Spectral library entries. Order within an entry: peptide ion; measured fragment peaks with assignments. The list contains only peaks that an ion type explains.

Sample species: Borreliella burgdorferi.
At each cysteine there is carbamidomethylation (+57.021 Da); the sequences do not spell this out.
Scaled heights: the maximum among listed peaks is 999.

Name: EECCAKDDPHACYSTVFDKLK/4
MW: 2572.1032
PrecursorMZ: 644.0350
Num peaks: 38
110.072 82 immonium H
120.081 226 immonium F
129.103 407 y1-H2O
130.087 73 y1-NH3
133.043 117 immonium C(cam)
136.076 251 immonium Y
147.113 126 y1
231.098 95 a2
235.120 225 int. PH
241.082 70 b2-H2O
244.130 123 int. KD
260.197 154 y2
325.698 115 y5 2+
357.214 57 int. DKL
359.157 59 int. KDD
388.293 201 y3
391.199 104 int. FDK
401.114 120 b3-H2O
466.188 196 int. PHAC
503.320 301 y4
504.283 195 int. FDKL
629.252 159 int. PHACY
648.245 61 b11-H2O 2+
650.389 999 y5
716.284 82 int. PHACYS
728.260 164 b12-H2O 2+
737.265 78 b12 2+
749.457 286 y6
783.395 98 y13 2+
783.896 105 y13 2+ isotope
809.792 73 b13-H2O 2+
850.505 173 y7
853.308 99 b14-H2O 2+
875.305 90 b7-H2O
903.831 69 b15-H2O 2+
937.537 78 y8
990.331 800 b8-H2O
1008.342 565 b8
Assignment confidence: 99%

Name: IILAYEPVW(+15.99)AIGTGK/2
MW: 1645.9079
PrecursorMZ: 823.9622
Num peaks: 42
129.102 265 y1-H2O
130.087 56 y1-NH3
136.076 419 immonium Y
147.113 79 y1
157.134 72 int. LA-CO
169.134 88 int. PV-CO
185.129 114 int. LA
197.129 105 int. PV
199.181 953 a2
204.135 74 y2
207.113 52 int. AY-CO
227.176 999 b2
235.108 116 int. AY
265.119 67 int. YE-CO
293.114 146 int. YE
298.213 170 int. ILA
340.260 374 b3
348.193 161 int. LAY
362.205 294 y4
364.152 74 int. AYE
383.303 56 a4
399.203 220 int. PVW(+15.99)
411.298 130 b4
461.277 85 int. ILAY
470.241 252 int. PVW(+15.99)A
472.765 85 y9 2+
475.289 231 y5
477.236 122 int. LAYE
546.326 184 y6
583.325 124 int. PVW(+15.99)AI
730.390 706 y7-H2O
748.401 215 y7
847.473 56 y8
926.510 146 y9-H2O
944.521 931 y9
1055.552 120 y10-H2O
1073.563 249 y10
1218.610 67 y11-H2O
1236.627 314 y11
1289.654 56 y12-H2O
1307.667 245 y12
1420.746 195 y13
Assignment confidence: 99%

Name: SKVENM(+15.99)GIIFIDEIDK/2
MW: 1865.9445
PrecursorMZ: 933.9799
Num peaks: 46
120.081 213 immonium F
129.102 999 y1-H2O
130.086 155 y1-NH3
147.113 361 y1
198.124 111 b2-H2O
201.124 109 int. VE-CO
216.135 460 b2
229.118 117 int. VE
244.130 93 y2-H2O
245.077 119 int. DE
261.159 99 int. IF
262.140 563 y2
297.193 217 b3-H2O
315.204 302 b3
358.161 144 int. IDE
375.225 231 y3
426.238 102 b4-H2O
444.246 194 b4
504.269 219 y4
505.230 127 int. FIDE
619.295 516 y5
641.325 123 b6-CH4SO
732.379 353 y6
811.436 103 b8-CH4SO
875.430 324 b8
879.448 769 y7
901.982 428 prec-CH4SO 2+
925.470 151 prec-NH3 2+
971.489 102 b9-NH3
988.515 391 b9
992.532 760 y8
1071.589 107 b10-CH4SO
1105.618 149 y9
1117.567 89 b10-H2O
1135.583 229 b10
1162.635 545 y10
1245.675 230 y11-CH4SO
1248.665 130 b11
1309.674 160 y11
1359.711 252 y12-CH4SO
1423.714 280 y12
1428.733 112 b13-CH4SO
1488.759 292 y13-CH4SO
1552.756 348 y13
1587.823 200 b14-H2O
1651.841 121 y14
Assignment confidence: 99%